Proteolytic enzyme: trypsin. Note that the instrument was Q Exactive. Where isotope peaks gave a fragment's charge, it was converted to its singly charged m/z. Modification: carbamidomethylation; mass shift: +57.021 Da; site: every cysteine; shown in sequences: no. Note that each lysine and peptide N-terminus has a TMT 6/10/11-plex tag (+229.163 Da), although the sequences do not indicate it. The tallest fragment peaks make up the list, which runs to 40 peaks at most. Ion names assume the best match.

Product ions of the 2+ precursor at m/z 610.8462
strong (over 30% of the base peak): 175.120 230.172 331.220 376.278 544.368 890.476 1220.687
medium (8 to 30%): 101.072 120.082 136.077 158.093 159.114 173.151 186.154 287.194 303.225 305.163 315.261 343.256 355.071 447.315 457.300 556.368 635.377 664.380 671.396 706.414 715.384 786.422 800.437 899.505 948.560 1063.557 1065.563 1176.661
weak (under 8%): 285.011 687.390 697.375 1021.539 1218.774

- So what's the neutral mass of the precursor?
  The value is 1219.678 Da, the product of (m/z − 1.00728) and 2.

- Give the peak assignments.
  175.120,y1 +R
664.380,y6
890.476,y8 +PE
331.220,b1 +T
715.384,b5
786.422,b6 +A
899.505,b7 +I
158.093,y1-NH3
305.163,y2-NH3
697.375,b5-H2O
303.225,a1
687.390,a5
1220.687,precursor
120.082,immonium F
230.172,intact tag

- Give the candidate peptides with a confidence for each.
  TPEGTAIFR (prob. 0.99)

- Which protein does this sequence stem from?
  Branched-chain-amino-acid aminotransferase (ilvE, Q0KE61), residues 46 to 54.

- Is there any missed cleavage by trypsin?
  None present.

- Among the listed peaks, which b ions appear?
  b1, b5, b6 and b7.

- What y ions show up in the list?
  y1, y6 and y8.